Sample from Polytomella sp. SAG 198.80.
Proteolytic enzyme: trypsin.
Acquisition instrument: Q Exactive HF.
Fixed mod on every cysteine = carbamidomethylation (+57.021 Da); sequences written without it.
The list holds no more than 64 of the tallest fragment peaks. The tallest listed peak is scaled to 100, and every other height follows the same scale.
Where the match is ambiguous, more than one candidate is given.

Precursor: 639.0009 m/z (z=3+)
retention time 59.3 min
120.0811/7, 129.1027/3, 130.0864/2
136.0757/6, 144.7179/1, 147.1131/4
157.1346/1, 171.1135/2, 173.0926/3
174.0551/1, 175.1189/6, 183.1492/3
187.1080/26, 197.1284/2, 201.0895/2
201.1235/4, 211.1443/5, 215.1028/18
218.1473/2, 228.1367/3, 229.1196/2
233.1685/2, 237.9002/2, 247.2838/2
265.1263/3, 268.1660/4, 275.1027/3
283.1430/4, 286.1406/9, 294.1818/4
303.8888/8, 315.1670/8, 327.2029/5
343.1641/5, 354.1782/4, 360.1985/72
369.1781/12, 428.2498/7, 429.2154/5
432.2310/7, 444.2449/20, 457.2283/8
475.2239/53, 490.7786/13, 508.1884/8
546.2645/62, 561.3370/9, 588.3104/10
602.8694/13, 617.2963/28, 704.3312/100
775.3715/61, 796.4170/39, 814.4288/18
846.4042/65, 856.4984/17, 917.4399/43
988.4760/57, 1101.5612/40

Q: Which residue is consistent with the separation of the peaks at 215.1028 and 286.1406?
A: The two peaks differ by 71.0378; this matches alanine (A), residue mass 71.0371.

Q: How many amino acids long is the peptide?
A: 22 residues in total.

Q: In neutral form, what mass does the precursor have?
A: By the relation M = (m/z − 1.00728) × 3, M is 1913.981 Da.

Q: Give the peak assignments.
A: {"175.1189": "y1 +R", "360.1985": "y4 +GGA", "475.2239": "y5 +N(deam)", "546.2645": "y6 +A", "617.2963": "y7 +A", "704.3312": "y8 +S", "775.3715": "y9 +A", "846.4042": "y10 +A", "917.4399": "y11 +A", "988.4760": "y12 +A", "1101.5612": "y13 +I", "215.1028": "b2 +DV", "286.1406": "b3 +A", "814.4288": "b9", "265.1263": "y6-NH3++", "369.1781": "b4-H2O", "796.4170": "b9-H2O", "187.1080": "a2", "171.1135": "internal-VA", "173.0926": "internal-AT", "315.1670": "internal-TAAA", "327.2029": "internal-AAAI"}

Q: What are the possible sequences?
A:
1) DVATLTAAAIAAAASAAN(deam)GGAR, 99%

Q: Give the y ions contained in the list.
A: y1, y4, y5, y6, y7, y8, y9, y10, y11, y12 and y13.

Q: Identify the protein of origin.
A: Uncharacterized protein (PPAR00522_LOCUS12804, A0A7S0YHY0, Polytomella parva), residues 26 to 47.

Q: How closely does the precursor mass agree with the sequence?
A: The calculated m/z equals 639.0008; accordingly, the error equals +0.1 ppm.